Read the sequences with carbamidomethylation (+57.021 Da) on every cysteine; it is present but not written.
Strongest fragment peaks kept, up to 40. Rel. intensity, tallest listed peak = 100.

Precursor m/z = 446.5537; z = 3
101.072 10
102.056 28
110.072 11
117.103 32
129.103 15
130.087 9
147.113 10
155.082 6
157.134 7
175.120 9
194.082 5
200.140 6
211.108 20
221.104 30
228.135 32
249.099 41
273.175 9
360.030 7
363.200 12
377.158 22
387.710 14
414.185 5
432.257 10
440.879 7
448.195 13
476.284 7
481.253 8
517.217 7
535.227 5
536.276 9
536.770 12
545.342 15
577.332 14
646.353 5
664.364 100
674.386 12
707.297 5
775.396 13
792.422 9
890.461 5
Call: (pyro)-QHQASEEIREK
Probability: 99%
Theoretical neutral mass: 1336.6371 Da | Precursor error: +1.6 ppm | Cleavages seen: 8 of 10 | Protein: Spectrin beta chain, erythrocytic (SPTB, P11277) | Residues: 1973-1983 | Taxon: Homo sapiens | Precursor neutral mass: 1336.639 Da | Residues whose order the peaks leave open: Q1-H2, R9-E10
Labelled peaks:
- imm. Q, 101.07
- imm. E, 102.06
- imm. H, 110.07
- y1-H2O, 129.10
- y1-NH3, 130.09
- y1, 147.11
- a2, 221.10
- b2, 249.10
- y4 2+, 273.18
- b3, 377.16
- y3, 432.26
- parent-NH3 3+, 440.88
- b4, 448.20
- y8 2+, 481.25
- b5-H2O, 517.22
- b5, 535.23
- y9-H2O 2+, 536.28
- y9-NH3 2+, 536.77
- y4, 545.34
- y5, 674.39
- y7, 890.46

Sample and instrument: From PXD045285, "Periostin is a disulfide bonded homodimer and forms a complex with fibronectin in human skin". organism=Homo sapiens. Recorded for this sample: material: skin; fraction: lower gel band. The digest was prepared with trypsin. Fragmentation: HCD; instrument: Orbitrap Eclipse.